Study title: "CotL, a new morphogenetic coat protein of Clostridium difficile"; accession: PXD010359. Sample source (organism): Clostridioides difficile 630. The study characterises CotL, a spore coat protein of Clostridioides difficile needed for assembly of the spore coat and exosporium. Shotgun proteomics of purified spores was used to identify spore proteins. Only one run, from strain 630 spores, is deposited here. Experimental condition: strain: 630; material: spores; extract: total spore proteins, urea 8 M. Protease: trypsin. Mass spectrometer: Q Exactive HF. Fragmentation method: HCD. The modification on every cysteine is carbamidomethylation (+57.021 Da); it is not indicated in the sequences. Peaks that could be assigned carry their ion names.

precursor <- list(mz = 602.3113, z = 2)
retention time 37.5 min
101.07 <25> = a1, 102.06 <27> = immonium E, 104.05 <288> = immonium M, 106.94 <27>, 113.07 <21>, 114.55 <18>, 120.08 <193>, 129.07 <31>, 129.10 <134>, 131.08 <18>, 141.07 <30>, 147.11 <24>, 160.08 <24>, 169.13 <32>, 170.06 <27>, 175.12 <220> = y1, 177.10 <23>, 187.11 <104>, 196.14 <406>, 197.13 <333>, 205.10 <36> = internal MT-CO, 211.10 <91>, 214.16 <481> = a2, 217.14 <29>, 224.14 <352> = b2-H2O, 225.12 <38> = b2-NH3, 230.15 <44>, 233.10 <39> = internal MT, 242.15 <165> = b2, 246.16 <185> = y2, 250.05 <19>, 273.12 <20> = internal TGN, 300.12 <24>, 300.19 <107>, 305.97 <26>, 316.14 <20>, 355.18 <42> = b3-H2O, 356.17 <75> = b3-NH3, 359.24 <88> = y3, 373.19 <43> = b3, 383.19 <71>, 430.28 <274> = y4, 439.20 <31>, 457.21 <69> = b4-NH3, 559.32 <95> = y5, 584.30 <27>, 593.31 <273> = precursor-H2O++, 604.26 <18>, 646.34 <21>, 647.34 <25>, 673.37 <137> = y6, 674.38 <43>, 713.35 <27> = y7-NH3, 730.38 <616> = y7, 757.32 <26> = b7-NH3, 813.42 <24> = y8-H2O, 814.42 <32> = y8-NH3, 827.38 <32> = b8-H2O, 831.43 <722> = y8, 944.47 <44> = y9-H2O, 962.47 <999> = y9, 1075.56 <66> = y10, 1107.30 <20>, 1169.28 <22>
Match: QLMTGNEAIAR
How sure: 0.99
Modifications: none
Calculated mass: 1202.6078 Da
Precursor mass error: +0.2 ppm
Matched intensity: 73%
Cleavages seen: 10 of 10
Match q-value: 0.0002
Protein: Indolepyruvate oxidoreductase subunit IorA (iorA, Q181W5)
Location: 3-13
Organism: Clostridioides difficile
Observed mass: 1202.608 Da
Order not shown by the fragments: none